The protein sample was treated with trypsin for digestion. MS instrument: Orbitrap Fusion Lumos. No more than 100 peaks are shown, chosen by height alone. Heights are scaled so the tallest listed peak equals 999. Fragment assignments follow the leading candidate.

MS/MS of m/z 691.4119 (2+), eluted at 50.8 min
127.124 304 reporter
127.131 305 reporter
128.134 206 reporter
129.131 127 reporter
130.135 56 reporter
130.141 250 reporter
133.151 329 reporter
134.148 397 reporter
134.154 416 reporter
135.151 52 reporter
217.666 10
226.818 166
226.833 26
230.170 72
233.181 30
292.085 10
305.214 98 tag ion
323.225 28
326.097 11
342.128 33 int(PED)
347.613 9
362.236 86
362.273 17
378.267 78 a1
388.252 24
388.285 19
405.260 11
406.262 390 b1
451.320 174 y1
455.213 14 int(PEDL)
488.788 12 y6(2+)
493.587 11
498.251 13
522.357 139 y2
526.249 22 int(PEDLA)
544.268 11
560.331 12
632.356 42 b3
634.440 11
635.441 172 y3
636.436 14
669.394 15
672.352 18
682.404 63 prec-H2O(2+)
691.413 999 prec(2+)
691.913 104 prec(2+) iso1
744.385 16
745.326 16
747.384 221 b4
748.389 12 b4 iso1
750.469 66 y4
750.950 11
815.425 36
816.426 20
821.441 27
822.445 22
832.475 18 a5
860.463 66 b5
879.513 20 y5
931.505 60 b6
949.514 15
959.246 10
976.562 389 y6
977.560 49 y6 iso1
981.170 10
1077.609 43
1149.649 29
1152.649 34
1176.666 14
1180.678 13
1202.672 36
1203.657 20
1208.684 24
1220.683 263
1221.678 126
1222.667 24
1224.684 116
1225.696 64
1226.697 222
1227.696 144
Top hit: [TMTpro]-TPEDLAK[TMTpro] (99%)
Elemental formula: C49[13C]14H106N10[15N]4O19; Calculated monoisotopic mass: 1380.8110 Da; Explained intensity: 74%; Cleavages seen: 6 of 6; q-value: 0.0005; Neutral mass: 1380.809 Da